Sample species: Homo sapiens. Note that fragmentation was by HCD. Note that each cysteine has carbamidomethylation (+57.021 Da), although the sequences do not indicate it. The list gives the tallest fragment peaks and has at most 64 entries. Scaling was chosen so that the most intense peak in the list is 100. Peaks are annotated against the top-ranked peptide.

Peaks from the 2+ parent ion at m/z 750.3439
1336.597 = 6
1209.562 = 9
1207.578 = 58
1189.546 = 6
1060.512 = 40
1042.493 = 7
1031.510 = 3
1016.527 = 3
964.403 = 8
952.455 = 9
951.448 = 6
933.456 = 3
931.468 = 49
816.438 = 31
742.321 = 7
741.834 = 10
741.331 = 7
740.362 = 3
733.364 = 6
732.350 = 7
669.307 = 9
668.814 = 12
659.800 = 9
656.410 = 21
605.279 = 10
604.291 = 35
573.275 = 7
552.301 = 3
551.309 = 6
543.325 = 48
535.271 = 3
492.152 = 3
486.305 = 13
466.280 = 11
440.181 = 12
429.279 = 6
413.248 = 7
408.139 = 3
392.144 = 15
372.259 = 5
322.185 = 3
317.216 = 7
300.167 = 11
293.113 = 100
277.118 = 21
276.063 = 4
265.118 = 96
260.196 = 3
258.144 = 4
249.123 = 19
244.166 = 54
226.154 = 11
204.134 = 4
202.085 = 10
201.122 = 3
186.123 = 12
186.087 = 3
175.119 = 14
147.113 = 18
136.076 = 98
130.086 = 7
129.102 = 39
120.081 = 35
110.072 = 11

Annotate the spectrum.
147.11 → y_1
244.17 → y_2
372.26 → y_3
429.28 → y_4
486.31 → y_5
543.33 → y_6
656.41 → y_7
816.44 → y_8
931.47 → y_9
1060.51 → y_10
1207.58 → y_11
604.29 → y_11(2+)
668.81 → y_12(2+)
293.11 → b_2
440.18 → b_3
129.10 → y_1-18
130.09 → y_1-17
226.15 → y_2-18
1042.49 → y_10-18
265.12 → a_2
741.83 → p-17(2+)
186.12 → GK internal
249.12 → EF-28 internal
276.06 → DC internal
277.12 → EF internal
300.17 → GGGK internal
392.14 → FED internal
120.08 → imm F
136.08 → imm Y

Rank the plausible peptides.
YEFEDCLGGGKPK
Confidence in the match: secure

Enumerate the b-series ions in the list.
b2 and b3.